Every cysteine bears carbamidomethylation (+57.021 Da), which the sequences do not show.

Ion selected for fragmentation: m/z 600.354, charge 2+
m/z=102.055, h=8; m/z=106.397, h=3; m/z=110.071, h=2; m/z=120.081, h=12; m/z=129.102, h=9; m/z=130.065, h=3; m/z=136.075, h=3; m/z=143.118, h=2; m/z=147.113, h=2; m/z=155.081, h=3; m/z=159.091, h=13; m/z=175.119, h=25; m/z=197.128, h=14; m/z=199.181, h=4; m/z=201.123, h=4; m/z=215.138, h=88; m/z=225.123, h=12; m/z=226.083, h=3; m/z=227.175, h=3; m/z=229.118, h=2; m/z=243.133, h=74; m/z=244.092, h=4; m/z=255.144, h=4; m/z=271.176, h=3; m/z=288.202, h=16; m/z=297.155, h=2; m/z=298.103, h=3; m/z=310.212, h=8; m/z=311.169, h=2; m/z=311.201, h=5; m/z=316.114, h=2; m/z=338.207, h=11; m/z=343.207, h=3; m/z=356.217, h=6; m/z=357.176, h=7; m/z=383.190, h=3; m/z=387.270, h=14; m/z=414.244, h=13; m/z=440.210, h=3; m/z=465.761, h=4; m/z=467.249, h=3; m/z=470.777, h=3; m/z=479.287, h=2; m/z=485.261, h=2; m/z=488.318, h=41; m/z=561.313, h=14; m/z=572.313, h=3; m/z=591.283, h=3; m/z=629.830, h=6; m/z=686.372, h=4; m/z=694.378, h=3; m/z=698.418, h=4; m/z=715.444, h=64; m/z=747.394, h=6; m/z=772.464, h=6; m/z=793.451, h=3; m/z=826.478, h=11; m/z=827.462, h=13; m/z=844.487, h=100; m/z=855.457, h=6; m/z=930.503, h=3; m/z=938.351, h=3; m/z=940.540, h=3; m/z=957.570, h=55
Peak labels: {"175.119": "y1 +R", "288.202": "y2 +L", "387.270": "y3 +V", "488.318": "y4 +T", "715.444": "y6 +NL", "844.487": "y7 +E", "957.570": "y8 +I", "479.287": "y8^2", "243.133": "b2 +EL", "356.217": "b3 +I", "485.261": "b4 +E", "271.176": "y2-17", "698.418": "y6-17", "826.478": "y7-18", "827.462": "y7-17", "940.540": "y8-17", "470.777": "y8-17^2", "225.123": "b2-18", "338.207": "b3-18", "467.249": "b4-18", "694.378": "b6-18", "102.055": "a1", "215.138": "a2", "199.181": "internal LI-28", "201.123": "internal TV", "226.083": "internal EN-18", "227.175": "internal LI", "244.092": "internal EN", "357.176": "internal IEN"}
Possible sequences: {"ELIENLTVLR": 0.99}
Chemical formula: C53H94N14O17 | Theoretical neutral mass: 1198.6921 Da | Explained intensity: 77% | Bond coverage: 7 of 9 | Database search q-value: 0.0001 | Observed mass: 1198.693 Da | Order not fixed by the main ion series: E1-L2, N5-L6

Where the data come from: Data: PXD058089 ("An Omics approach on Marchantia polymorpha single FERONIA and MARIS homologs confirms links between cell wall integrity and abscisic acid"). Taxonomy: Marchantia polymorpha. Conditions of this sample: run type: fraction series; material: thallus with rhizoids; pooled conditions: Tak-1, Tak-2, Mpfer-1, Mpmri-1; extract: strong cation exchange fractionation; fraction: SCX fraction 8. The protease here was trypsin. Instrument and fragmentation method: Q Exactive Plus, HCD.